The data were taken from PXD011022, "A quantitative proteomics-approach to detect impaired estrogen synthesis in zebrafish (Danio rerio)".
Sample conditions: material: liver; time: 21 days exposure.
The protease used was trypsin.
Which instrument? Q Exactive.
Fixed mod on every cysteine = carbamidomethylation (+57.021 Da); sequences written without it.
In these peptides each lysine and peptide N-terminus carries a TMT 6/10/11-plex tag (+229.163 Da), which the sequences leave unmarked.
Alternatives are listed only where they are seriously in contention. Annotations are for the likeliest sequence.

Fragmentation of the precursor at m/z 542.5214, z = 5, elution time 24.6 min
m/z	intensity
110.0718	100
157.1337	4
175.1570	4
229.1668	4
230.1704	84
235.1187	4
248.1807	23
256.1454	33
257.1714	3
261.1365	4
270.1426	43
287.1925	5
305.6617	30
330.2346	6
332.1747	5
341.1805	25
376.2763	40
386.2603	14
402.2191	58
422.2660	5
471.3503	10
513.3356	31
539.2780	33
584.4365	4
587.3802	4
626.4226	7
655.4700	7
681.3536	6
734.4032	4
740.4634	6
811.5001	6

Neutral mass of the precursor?
From (m/z − 1.00728) × 5 we get 2707.571 Da.

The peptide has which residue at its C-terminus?
Lysine (K)

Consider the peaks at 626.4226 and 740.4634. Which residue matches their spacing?
The peaks are 114.0408 apart, matching asparagine (N) with residue mass 114.0429.

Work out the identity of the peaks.
376.2763	y1
513.3356	y2
257.1714	y2++
626.4226	y3
740.4634	y4
811.5001	y5
287.1925	b1
402.2191	b2
539.2780	b3
270.1426	b3++
305.6617	b4++
681.3536	b5
341.1805	b5++
422.2660	b8+++
261.1365	b3-H2O++
332.1747	b5-H2O++
471.3503	internal-LK
584.4365	internal-LLK
655.4700	internal-ALLK
110.0718	imm H
230.1704	tag ion

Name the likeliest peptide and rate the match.
GDHAALLKPLANTHANIHK [99%]

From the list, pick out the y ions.
y1, y2, y3, y4 and y5.

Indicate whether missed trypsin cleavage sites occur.
None were missed.

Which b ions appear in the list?
b1, b2, b3, b4, b5 and b8.